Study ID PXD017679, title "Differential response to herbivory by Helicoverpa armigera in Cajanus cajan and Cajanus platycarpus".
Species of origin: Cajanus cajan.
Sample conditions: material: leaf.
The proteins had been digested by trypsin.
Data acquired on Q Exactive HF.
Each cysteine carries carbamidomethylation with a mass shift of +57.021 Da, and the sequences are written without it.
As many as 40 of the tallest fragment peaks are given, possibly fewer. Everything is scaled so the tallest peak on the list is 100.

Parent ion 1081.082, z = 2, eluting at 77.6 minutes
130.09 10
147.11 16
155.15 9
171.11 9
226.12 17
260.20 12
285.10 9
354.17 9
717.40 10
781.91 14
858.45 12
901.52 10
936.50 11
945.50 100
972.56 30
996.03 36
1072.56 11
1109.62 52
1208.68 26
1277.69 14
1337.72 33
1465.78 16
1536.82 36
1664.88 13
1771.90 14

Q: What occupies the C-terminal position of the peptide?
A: Lysine (K).

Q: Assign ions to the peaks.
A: 130.09: y1-NH3, 147.11: y1, 171.11: b2, 226.12: int(PQ), 260.20: y2, 354.17: int(PQQ), 717.40: y5, 858.45: b16++, 901.52: y7, 936.50: y16-H2O++, 945.50: y16++, 972.56: y8, 996.03: y17++, 1072.56: precursor-NH3++, 1109.62: y9, 1208.68: y10, 1337.72: y11, 1465.78: y12, 1536.82: y13, 1664.88: y14

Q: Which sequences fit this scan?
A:
1. VATPQQAQEVHAALRDWLK	very strong

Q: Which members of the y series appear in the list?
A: y1, y2, y5, y7, y8, y9, y10, y11, y12, y13, y14, y16 and y17.

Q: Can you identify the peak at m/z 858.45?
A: m/z 858.45 is b16++: the first 16 residues (VATPQQAQEVHAALRD), charge 2+.

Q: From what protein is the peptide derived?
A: Triosephosphate isomerase, chloroplastic (KK1_010253, A0A151TVE0), residues 229 to 247.